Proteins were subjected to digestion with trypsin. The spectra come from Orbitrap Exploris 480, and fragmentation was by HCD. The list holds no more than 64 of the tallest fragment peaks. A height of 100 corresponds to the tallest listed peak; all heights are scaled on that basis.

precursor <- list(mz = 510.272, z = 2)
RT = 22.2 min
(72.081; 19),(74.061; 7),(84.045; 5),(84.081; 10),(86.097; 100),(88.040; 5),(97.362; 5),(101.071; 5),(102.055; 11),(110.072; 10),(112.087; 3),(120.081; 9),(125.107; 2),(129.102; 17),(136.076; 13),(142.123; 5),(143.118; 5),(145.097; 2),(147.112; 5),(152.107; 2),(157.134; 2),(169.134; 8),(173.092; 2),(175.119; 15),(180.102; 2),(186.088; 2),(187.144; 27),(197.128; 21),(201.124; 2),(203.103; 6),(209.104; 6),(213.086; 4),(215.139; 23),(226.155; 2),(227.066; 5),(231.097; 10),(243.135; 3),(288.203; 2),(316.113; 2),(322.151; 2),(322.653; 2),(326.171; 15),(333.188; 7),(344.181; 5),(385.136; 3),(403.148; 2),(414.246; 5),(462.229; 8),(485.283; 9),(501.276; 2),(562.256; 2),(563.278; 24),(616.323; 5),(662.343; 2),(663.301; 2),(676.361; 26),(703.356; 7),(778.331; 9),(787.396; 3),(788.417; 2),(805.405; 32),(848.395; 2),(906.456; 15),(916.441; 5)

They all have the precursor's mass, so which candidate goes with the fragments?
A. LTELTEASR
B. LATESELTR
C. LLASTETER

Candidate A, LTELTEASR.

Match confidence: 99%
Peak identities: {"y1 +R": 175.119, "y3 +AS": 333.188, "y4 +E": 462.229, "y5 +T": 563.278, "y6 +L": 676.361, "y7 +E": 805.405, "y8 +T": 906.456, "b2 +LT": 215.139, "b3 +E": 344.181, "y7-H2O": 787.396, "b2-H2O": 197.128, "b3-H2O": 326.171, "a2": 187.144, "internal TE-CO": 203.103, "internal TE-H2O": 213.086, "internal TE": 231.097, "internal EL": 243.135, "imm(T)": 74.061, "imm(E-H2O)": 84.045, "imm(L/I)": 86.097, "imm(E)": 102.055, "imm(R-NH3)": 112.087}